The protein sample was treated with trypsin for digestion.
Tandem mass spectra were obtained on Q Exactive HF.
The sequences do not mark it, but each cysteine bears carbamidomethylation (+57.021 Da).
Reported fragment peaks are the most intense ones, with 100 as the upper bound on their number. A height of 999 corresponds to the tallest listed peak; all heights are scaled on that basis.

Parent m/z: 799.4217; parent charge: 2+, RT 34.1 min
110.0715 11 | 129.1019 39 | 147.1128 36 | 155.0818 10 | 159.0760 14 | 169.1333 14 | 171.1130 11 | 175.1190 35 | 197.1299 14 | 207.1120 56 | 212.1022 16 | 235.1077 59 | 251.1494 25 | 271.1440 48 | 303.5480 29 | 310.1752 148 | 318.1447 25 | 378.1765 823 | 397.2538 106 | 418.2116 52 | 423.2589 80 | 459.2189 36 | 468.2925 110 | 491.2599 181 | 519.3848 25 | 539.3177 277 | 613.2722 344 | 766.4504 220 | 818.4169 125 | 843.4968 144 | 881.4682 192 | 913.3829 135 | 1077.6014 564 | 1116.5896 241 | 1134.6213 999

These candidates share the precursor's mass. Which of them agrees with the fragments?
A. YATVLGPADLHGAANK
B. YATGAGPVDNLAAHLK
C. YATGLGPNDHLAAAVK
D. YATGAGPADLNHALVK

YATGAGPVDNLAAHLK, choice B. Totals of matched b and y ions: 2 for A, 8 for B, 2 for C and 4 for D.

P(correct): 99%
Labelled peaks: {"147.1128": "y1", "397.2538": "y3", "468.2925": "y4", "766.4504": "y7", "881.4682": "y8", "1077.6014": "y10", "1134.6213": "y11", "235.1077": "b2", "129.1019": "y1-H2O", "318.1447": "b3-H2O", "207.1120": "a2", "155.0818": "internal GP", "159.0760": "internal TG", "251.1494": "internal HL", "110.0715": "immonium H"}